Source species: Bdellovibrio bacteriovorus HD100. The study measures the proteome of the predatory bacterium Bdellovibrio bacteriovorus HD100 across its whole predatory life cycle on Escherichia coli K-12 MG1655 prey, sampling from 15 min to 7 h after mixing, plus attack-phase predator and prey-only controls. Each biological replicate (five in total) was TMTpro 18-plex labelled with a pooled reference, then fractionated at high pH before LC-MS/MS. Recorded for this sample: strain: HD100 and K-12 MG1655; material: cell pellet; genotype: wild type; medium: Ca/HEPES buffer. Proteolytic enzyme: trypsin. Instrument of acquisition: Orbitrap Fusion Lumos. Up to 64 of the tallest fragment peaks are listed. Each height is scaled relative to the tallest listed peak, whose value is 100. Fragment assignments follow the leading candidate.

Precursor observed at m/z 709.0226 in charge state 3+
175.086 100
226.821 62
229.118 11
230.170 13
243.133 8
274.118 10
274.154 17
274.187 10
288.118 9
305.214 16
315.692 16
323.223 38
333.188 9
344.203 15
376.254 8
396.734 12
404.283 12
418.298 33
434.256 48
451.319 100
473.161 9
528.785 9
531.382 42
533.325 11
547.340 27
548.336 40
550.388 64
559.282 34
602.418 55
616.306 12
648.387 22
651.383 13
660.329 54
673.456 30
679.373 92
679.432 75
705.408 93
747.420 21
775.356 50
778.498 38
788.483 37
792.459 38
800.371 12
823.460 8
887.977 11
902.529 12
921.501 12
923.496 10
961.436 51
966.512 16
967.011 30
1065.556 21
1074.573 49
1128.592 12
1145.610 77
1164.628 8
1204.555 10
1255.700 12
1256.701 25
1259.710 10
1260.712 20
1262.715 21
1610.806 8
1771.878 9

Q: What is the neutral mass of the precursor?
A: 2124.046 Da; that is (m/z − 1.00728) times 3.

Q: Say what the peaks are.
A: 288.118 [internal ESA] | 305.214 [cleaved tag] | 333.188 [y3] | 404.283 [b1] | 548.336 [b3] | 559.282 [y5] | 651.383 [a4] | 660.329 [y6] | 679.373 [b4] | 775.356 [y7] | 792.459 [b5] | 921.501 [b6] | 961.436 [y8] | 1065.556 [b8] | 1164.628 [b9] | 1204.555 [y11]

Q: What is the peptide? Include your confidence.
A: (+304.21)-VSGMIESGVWDTPESAR
Posterior probability: 99%
Other possibilities: none in contention

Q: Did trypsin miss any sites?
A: No, none.

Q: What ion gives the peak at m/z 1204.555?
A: Assignment for m/z 1204.555: y11, i.e. the last 11 residues (SGVWDTPESAR), charge 1+.

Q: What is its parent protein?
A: Uncharacterized protein (Bd0117, Q6MRG8), residues 51 to 67.